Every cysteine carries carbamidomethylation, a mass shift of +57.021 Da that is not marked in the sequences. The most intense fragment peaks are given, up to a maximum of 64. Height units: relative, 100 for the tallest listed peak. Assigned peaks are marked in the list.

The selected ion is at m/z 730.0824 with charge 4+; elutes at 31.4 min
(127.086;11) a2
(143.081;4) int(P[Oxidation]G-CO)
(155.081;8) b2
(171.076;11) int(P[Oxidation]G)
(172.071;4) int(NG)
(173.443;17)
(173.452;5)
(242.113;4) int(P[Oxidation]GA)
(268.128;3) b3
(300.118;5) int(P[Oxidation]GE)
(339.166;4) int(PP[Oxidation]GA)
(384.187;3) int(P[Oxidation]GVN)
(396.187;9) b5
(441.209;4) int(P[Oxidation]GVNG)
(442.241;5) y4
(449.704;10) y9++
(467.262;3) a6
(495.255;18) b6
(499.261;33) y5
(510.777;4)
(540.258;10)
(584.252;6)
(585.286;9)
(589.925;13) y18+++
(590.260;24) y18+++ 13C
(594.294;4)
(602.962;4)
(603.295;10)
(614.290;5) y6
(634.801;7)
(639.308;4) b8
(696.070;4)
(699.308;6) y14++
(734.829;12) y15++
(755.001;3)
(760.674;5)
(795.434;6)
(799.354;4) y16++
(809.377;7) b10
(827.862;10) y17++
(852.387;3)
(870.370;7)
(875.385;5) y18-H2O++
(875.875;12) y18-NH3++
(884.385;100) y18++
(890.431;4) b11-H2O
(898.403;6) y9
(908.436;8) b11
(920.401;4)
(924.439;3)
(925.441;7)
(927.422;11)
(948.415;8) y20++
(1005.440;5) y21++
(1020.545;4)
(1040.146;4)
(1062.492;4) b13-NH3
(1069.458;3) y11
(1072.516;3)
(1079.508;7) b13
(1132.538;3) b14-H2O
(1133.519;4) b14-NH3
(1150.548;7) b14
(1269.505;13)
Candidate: GPP[Oxidation]GAVGSP[Oxidation]GVNGAP[Oxidation]GEAGRDGNP[Oxidation]GNDGPP[Oxidation]GR
ID confidence: 65%
Precursor neutral mass: 2916.300 Da

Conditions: The sample was obtained from Homo sapiens. The sample: run type: medium control; material: liver extracellular matrix hydrogel without cells; medium: human liver extracellular matrix hydrogel. Digestion enzyme: trypsin. MS2 spectra: HCD, acquired on Orbitrap Fusion.